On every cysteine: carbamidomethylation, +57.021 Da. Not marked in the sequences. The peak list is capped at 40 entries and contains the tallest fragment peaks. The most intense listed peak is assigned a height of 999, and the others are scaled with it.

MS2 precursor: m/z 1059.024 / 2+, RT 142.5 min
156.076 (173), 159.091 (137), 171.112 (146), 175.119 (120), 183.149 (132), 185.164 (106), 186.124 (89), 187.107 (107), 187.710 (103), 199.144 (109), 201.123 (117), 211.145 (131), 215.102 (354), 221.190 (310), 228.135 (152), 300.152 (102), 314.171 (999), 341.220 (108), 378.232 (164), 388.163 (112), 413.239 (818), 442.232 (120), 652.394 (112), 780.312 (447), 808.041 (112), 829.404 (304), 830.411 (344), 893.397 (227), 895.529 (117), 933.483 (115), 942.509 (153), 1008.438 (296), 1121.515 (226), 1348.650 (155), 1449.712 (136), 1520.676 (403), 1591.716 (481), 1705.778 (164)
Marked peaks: 156.08 = y1 +H | 388.16 = y3 +TM | 780.31 = y7 | 893.40 = y8 +I | 1008.44 = y9 +D | 1121.52 = y10 +I | 1348.65 = y13 +GGL | 1520.68 = y15 +GD | 1591.72 = y16 +A | 215.10 = b2 +DV | 314.17 = b3 +V | 413.24 = b4 +V | 187.11 = a2 | 171.11 = int GL | 199.14 = int VV | 228.14 = int GGL | 341.22 = int VIAG
Top candidate: DVVVIAGDGGLIDIGFGMTMH - confident, 99%
Modified residues: none | Chemical formula: C93H149N23O29S2 | Backbone bonds with an ion: 12 of 20 | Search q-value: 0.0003 | Source protein: Ferredoxin oxidoreductase beta subunit (forB2, O67230) | Residues: 122-142

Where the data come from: The sample was obtained from Aquifex aeolicus. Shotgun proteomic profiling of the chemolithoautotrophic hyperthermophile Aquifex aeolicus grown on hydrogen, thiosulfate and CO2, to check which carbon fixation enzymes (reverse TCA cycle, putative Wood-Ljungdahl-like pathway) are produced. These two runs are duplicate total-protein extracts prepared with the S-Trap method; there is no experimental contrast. Recorded for this sample: strain: VF5; material: cells; medium: SME mineral medium with thiosulfate under H2/CO2; time: late exponential phase; extract: total protein extract (5% SDS), S-Trap digestion. The digest was prepared with trypsin. Instrument = Q Exactive; fragmentation = HCD.